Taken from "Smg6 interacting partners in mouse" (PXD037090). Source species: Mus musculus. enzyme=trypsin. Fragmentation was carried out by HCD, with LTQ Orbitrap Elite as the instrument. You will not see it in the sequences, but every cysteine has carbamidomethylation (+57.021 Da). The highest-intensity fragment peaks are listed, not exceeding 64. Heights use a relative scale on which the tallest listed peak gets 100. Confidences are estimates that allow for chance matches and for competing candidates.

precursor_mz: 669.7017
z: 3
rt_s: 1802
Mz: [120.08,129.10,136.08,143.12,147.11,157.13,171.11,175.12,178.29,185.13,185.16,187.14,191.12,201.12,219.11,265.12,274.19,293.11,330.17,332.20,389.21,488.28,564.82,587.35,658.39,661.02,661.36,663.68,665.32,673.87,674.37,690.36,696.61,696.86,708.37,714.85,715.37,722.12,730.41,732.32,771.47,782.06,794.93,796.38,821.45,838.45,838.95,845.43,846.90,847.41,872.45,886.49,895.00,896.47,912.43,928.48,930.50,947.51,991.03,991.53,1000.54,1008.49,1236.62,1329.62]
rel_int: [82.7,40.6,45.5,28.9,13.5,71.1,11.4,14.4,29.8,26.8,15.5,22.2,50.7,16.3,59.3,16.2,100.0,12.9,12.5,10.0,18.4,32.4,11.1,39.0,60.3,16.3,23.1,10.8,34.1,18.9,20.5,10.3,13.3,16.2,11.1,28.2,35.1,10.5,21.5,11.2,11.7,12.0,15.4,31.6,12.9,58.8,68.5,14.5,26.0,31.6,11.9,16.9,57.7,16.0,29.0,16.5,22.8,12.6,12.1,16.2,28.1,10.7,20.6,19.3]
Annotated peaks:
y(1): 175.12
y(2): 274.19
y(3): 389.21
y(4): 488.28
y(5): 587.35
y(6): 658.39
y(7): 771.47
y(8): 886.49
y(9): 1000.54
y(10)++: 564.82
y(12)++: 673.87
y(13)++: 730.41
y(14)++: 794.93
y(15)++: 838.45
y(16)++: 895.00
y(17)++: 930.50
b(2): 219.11
b(3): 332.20
b(6): 661.36
b(11): 1236.62
a(2): 191.12
AV-CO internal: 143.12
AI-CO internal: 157.13
AV internal: 171.11
AI internal: 185.13
IS internal: 201.12
ISE internal: 330.17
imm F: 120.08
y(12)++ isotope: 674.37
y(15)++ isotope: 838.95
Putative peptide: FAISELFAKNDLAVVDVR (99%)
Calculated mass: 2006.0837 Da
Precursor mass error: -0.2 ppm
Matched intensity: 61%
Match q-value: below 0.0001
Protein's organism: Mus musculus
Precursor neutral mass: 2006.083 Da
Order not shown by the fragments: F7-A8